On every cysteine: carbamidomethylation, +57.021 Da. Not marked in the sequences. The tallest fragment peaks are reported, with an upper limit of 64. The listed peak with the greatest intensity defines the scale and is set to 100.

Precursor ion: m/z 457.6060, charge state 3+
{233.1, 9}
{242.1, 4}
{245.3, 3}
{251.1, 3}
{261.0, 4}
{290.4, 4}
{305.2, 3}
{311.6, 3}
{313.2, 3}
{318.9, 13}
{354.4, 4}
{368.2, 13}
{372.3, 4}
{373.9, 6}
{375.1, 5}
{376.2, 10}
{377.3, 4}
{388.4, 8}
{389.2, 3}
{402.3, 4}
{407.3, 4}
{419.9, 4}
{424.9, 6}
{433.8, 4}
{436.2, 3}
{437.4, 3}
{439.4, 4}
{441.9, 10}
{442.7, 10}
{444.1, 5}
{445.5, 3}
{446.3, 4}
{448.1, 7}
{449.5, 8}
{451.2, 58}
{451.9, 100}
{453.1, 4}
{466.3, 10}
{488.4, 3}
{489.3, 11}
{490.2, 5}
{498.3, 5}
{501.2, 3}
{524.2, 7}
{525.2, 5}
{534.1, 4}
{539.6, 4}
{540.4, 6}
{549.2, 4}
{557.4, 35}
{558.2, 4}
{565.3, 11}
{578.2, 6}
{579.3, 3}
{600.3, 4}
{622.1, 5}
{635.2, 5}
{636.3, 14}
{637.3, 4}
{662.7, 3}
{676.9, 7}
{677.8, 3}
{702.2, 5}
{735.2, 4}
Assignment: LKPAPDIFIAASK
How sure: weak
Other candidates: LKPAPDIFLAASK - weak
Measured neutral mass: 1369.796 Da
Fragment ions for the leading candidate: 242.1 [b2]; 305.2 [y3]; 318.9 [y6++]; 368.2 [b7++]; 376.2 [y4]; 441.9 [b8++]; 451.9 [parent-H2O+++]; 565.3 [y11++]; 636.3 [y6]; 637.3 [y6 M+1]

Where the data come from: The protein sample was treated with trypsin for digestion. Acquired with CID fragmentation. Fragment m/z values are accurate only to about 0.5.